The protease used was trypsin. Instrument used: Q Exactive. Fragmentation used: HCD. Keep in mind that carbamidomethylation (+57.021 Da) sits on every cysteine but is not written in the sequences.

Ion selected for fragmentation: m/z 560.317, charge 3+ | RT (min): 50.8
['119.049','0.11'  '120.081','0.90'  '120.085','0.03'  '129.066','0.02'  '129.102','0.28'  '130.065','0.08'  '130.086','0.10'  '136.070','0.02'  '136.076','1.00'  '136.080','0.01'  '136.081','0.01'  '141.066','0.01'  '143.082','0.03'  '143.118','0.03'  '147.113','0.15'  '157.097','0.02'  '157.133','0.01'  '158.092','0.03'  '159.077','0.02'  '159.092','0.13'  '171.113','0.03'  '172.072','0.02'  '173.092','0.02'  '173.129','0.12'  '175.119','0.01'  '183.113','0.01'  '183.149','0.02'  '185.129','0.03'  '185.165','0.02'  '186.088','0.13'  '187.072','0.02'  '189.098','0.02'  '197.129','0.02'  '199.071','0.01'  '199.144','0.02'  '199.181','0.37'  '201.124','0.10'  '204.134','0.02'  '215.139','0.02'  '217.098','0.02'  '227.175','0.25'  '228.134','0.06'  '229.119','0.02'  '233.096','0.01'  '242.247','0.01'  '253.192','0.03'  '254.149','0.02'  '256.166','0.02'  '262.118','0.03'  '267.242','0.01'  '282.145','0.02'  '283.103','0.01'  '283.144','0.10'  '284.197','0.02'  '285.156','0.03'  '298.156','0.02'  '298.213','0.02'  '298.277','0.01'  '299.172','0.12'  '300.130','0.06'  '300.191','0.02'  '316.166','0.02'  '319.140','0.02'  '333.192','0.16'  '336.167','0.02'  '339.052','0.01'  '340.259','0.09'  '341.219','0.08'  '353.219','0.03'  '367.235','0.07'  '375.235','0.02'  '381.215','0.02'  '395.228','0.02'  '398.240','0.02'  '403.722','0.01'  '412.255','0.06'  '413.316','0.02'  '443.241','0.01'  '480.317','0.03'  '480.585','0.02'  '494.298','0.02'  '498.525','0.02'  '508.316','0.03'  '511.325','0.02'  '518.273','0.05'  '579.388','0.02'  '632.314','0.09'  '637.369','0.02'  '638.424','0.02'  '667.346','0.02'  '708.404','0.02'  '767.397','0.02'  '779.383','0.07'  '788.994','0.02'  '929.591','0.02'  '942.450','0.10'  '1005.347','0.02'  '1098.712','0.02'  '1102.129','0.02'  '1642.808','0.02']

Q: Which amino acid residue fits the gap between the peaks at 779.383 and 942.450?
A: They sit 163.067 apart, and that matches tyrosine (Y) (residue mass 163.063).

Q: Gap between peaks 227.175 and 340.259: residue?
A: The difference is 113.084, which corresponds to leucine or isoleucine (L/I), residue mass 113.084.

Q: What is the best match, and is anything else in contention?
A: LLLLNAVYFNGQWK [near certain]

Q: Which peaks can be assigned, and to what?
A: Imm-F = 120.081; y1-H2O = 129.102; y1-NH3 = 130.086; Imm-Y = 136.076; int(AV-CO) = 143.118; y1 = 147.113; int(NA-CO) = 158.092; Imm-W = 159.092; int(AV) = 171.113; int(NG) = 172.072; int(NA) = 186.088; a2 = 199.181; b2 = 227.175; int(LN) = 228.134; int(FN) = 262.118; int(NAV) = 285.156; int(LNA) = 299.172; int(NGQ) = 300.130; y2-NH3 = 316.166; int(FNG) = 319.140; y2 = 333.192; b3 = 340.259; int(LLN) = 341.219; int(LNAV) = 398.240; int(LLNA) = 412.255; y3-H2O = 443.241; y4 = 518.273; y5 = 632.314; b6 = 638.424; y6 = 779.383; y7 = 942.450

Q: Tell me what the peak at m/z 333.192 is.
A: The signal at m/z 333.192 is annotated y2: the last 2 residues (WK), charge 1+.